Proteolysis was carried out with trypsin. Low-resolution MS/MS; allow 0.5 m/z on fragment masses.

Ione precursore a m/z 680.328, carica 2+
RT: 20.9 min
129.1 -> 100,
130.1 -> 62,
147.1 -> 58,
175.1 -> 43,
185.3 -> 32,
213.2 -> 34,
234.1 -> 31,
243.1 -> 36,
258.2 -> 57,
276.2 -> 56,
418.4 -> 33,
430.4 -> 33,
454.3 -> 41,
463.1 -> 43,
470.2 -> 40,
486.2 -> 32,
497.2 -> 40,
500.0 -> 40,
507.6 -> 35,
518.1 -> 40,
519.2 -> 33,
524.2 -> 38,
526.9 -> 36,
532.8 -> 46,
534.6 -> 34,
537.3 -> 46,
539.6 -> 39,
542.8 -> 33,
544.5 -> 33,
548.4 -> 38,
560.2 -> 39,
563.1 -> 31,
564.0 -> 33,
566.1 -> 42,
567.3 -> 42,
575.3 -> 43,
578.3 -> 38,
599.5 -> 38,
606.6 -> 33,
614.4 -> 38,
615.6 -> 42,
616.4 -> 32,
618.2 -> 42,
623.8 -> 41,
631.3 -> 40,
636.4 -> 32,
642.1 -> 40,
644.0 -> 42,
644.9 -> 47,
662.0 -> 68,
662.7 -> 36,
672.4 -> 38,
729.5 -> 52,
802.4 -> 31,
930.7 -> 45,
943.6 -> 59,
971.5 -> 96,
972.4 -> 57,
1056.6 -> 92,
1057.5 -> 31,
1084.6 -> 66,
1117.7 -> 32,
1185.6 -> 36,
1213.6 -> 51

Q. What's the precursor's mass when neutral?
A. That works out to 1358.641 Da: (m/z − 1.00728) × 2.

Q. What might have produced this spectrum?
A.
1) (ac)-AENTDRNQIEK, probability 0.98

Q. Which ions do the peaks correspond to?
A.
129.1  y1-H2O
147.1  y1
243.1  b2
276.2  y2
623.8  y10²⁺
631.3  y5
729.5  b6
971.5  b8
972.4  b8 isotope
1084.6  b9
1117.7  y9
1213.6  b10

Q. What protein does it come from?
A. tRNA pseudouridine(38/39) synthase (Pus3, Q9JI38), residues 2 to 12.

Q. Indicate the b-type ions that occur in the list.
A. b2, b6, b8, b9 and b10.

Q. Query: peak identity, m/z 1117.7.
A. m/z 1117.7 corresponds to y9, i.e. the last 9 residues (NTDRNQIEK), charge 1+.

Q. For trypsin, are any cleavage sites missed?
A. 1, on the C-terminal side of R6.